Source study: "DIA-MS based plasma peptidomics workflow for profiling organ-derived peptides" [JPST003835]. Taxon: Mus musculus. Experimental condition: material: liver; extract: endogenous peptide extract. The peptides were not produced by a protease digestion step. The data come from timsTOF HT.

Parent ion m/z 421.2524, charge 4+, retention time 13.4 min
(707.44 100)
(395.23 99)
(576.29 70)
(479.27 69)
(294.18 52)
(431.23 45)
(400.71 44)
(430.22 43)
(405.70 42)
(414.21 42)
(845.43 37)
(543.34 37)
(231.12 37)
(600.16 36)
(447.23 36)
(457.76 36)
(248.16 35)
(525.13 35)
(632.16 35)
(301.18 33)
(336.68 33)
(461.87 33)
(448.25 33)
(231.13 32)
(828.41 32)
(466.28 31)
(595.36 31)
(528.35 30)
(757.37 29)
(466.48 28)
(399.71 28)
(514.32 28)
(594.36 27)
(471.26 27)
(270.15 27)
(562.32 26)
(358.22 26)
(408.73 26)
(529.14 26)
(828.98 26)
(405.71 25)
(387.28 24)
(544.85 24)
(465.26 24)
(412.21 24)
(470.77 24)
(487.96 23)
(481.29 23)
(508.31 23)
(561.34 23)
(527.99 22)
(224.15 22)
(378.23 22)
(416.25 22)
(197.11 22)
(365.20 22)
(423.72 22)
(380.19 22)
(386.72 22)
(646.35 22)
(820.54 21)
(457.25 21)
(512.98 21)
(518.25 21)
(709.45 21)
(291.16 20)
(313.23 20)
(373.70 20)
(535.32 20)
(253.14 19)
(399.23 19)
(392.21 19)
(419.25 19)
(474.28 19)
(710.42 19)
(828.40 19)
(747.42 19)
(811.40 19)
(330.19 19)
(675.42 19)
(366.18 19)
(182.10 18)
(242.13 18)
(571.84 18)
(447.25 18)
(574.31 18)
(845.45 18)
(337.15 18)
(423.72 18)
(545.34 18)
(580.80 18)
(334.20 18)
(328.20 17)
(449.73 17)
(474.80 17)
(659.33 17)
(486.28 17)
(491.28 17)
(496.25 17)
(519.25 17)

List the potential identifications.
QAKHQPTAIIAKTFK
Certainty: 0.99

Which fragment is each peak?
b2-18 (182.10) | y2 (294.18) | b3 (328.20) | b6-18^2 (336.68) | y3 (395.23) | b4-18 (447.25) | b4 (465.26) | b9-18^2 (479.27) | y10^2 (545.34) | b5-17 (576.29) | y5 (594.36) | y6 (707.44) | b8-17 (845.43)

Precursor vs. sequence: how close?
Calculation gives m/z 421.2492, hence an error of +7.7 ppm.

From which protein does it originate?
Transketolase (Tkt, P40142), residues 230 to 244.